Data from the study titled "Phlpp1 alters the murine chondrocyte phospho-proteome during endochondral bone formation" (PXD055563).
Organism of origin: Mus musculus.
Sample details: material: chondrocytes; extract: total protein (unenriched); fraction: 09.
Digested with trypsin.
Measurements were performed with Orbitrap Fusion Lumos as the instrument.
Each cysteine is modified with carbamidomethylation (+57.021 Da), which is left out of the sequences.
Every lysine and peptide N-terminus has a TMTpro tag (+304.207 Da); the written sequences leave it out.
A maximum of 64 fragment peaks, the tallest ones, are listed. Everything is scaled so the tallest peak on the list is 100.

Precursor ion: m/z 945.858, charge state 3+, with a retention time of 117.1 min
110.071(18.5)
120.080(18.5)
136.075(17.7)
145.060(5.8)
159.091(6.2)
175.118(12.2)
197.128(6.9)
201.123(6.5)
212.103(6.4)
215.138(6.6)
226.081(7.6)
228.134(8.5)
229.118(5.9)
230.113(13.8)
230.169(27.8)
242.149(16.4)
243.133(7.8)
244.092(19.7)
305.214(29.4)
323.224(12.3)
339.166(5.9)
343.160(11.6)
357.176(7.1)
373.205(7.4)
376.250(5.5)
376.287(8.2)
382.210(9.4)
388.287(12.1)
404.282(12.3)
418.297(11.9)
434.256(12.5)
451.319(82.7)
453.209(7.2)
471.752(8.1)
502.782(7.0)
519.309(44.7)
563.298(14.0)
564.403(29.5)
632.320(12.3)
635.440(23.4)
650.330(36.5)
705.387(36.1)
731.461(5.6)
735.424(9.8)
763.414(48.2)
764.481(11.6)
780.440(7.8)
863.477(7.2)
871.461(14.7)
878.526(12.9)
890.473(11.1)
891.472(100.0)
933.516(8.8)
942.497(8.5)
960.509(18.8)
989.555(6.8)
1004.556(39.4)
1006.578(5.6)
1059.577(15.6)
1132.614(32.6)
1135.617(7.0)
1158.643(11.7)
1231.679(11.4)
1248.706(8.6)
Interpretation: EESLQIQVQDILEQNEALK [high, 99%]
Matched intensity: 59%
Bond coverage: 16 of 18
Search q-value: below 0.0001
Protein match: Kinectin (Ktn1, Q61595)
Organism: Mus musculus
Order not shown by the fragments: Q9-I11
Peak annotations: 201.123 [internal SL], 215.138 [internal LE-CO], 228.134 [internal QV], 229.118 [internal DI], 242.149 [internal LQ], 243.133 [internal LE], 244.092 [internal QD], 305.214 [intact tag], 343.160 [internal VQD], 357.176 [internal QDI], 434.256 [b(1)], 451.319 [y(1)], 563.298 [b(2)], 564.403 [y(2)], 632.320 [b(3)-H2O], 635.440 [y(3)], 650.330 [b(3)], 735.424 [a(4)], 763.414 [b(4)], 764.481 [y(4)], 863.477 [a(5)], 878.526 [y(5)], 891.472 [b(5)], 989.555 [y(6)-NH3], 1004.556 [b(6)], 1006.578 [y(6)], 1132.614 [b(7)], 1135.617 [y(7)], 1231.679 [b(8)], 1248.706 [y(8)]